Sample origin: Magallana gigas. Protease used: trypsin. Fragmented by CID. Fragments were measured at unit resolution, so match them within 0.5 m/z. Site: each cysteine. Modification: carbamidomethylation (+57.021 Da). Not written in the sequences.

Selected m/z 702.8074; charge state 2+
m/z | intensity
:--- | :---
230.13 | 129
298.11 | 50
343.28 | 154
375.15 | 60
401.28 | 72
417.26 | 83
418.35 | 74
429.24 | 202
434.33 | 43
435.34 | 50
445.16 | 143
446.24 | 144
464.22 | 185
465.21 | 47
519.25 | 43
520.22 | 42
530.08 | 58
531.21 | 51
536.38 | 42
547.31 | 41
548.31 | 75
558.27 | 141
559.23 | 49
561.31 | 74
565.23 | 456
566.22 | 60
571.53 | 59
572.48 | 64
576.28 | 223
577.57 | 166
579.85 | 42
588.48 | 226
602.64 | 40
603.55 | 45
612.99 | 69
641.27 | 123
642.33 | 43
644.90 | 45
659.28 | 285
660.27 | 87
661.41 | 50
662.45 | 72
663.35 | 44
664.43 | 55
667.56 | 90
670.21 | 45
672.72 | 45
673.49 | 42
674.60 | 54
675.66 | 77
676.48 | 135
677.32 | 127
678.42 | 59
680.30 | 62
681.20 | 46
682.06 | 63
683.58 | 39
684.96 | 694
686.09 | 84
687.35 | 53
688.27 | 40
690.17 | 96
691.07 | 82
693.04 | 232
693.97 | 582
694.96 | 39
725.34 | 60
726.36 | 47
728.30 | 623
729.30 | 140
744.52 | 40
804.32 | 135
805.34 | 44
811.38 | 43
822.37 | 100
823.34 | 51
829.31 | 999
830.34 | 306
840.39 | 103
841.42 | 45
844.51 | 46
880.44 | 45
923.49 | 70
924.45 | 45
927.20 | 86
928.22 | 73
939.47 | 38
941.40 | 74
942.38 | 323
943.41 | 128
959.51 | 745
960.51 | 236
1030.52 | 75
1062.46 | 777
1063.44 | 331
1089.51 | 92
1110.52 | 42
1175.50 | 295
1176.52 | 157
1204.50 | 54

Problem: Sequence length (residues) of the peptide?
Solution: Residue count: 11.

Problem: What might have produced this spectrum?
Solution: EADFLTYTCER, very high

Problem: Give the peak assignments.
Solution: 829.31 is y6 | 728.30 is y5 | 693.97 is precursor-H2O^2 | 565.23 is y4 | 942.38 is y7 | 830.34 is y6 13C | 659.28 is b6-H2O | 576.28 is b5 | 464.22 is y3 | 446.24 is y3-H2O or b4-NH3 | 445.16 is b4-H2O | 558.27 is b5-H2O | 729.30 is y5 13C | 943.41 is y7 13C | 677.32 is b6 | 840.39 is b7 | 822.37 is b7-H2O | 1089.51 is y8 | 660.27 is b6-H2O 13C | 941.40 is b8 | 923.49 is b8-H2O | 566.22 is y4 13C | 678.42 is b6 13C | 1204.50 is y9 | 823.34 is b7-H2O 13C | 298.11 is b3-H2O | 559.23 is b5-H2O 13C | 465.21 is y3 13C | 841.42 is b7 13C | 811.38 is y6-H2O | 547.31 is y4-H2O